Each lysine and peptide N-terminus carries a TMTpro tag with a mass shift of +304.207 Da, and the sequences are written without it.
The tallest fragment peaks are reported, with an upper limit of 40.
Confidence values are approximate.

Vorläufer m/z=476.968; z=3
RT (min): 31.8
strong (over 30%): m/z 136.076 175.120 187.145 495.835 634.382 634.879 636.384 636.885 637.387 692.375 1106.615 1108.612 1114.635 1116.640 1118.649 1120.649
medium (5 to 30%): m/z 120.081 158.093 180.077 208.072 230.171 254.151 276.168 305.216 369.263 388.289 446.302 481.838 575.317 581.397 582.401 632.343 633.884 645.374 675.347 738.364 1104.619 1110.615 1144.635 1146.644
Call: KPGVYTR
Assignment confidence: 0.98
Modified residues: only the fixed ones; Monoisotopic mass: 1427.8746 Da; Share of listed intensity explained: 29%; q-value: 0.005; Precursor neutral mass: 1427.882 Da
Peaks accounted for: 136.076 = Y immonium; 158.093 = y1-NH3+; 175.120 = y1+; 254.151 = int PGV; 276.168 = y2+; 305.216 = whole tag; 369.263 = b1++; 446.302 = b3++; 495.835 = b4++; 675.347 = y6-NH3+; 692.375 = y6+

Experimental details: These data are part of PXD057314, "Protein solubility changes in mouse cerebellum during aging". The analysed material came from Mus musculus. The digesting enzyme was trypsin. Acquired on Orbitrap Exploris 480 with HCD.